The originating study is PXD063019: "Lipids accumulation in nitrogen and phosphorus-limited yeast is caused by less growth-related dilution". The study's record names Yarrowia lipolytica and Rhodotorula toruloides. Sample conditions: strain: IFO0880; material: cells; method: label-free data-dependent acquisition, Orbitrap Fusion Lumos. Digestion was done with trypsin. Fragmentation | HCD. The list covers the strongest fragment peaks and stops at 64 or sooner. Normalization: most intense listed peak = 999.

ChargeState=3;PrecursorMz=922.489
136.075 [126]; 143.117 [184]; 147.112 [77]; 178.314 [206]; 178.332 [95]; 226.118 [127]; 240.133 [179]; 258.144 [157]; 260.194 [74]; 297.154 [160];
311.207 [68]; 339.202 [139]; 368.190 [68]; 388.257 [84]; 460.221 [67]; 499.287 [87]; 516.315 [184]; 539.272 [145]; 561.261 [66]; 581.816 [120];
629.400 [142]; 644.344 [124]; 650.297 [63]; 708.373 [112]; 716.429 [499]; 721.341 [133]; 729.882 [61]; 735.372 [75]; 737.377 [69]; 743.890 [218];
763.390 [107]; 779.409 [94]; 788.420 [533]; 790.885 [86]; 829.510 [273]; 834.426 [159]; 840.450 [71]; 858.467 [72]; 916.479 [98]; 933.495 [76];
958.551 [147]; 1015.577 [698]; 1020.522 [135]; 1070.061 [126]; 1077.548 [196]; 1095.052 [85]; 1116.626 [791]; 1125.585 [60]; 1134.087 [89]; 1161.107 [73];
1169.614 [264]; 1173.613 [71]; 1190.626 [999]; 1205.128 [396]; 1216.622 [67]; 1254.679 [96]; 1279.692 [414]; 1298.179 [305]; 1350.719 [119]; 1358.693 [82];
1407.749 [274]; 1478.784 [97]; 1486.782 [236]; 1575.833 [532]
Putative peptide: GISVAAQNAHQLPAGAYTGEISLQQLK (99%)
Explained intensity: 85% | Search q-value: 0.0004 | Precursor neutral mass: 2764.445 Da | Order not shown by the fragments: G1-I2, N8-Q11
Fragment assignments: 136.075 (immonium Y), 143.117 (a2), 147.112 (y1), 226.118 (internal-PAG), 240.133 (b3-H2O), 258.144 (b3), 260.194 (y2), 297.154 (internal-PAGA), 339.202 (b4-H2O), 388.257 (y3), 460.221 (internal-PAGAY), 499.287 (b6), 516.315 (y4), 539.272 (b11++), 629.400 (y5), 644.344 (b13++), 708.373 (b15++), 716.429 (y6), 735.372 (b16-NH3++), 743.890 (b16++), 779.409 (y15-H2O++), 788.420 (y15++), 829.510 (y7), 916.479 (prec-H2O+++), 958.551 (y8), 1015.577 (y9), 1070.061 (y20++), 1077.548 (b11), 1116.626 (y10), 1125.585 (b23++), 1134.087 (y21++), 1161.107 (y22-NH3++), 1169.614 (y22++), 1173.613 (b12-NH3), 1190.626 (b12), 1205.128 (y23++), 1254.679 (y24++), 1279.692 (y11), 1298.179 (y25++), 1350.719 (y12), 1358.693 (b14), 1407.749 (y13), 1478.784 (y14), 1486.782 (b16), 1575.833 (y15)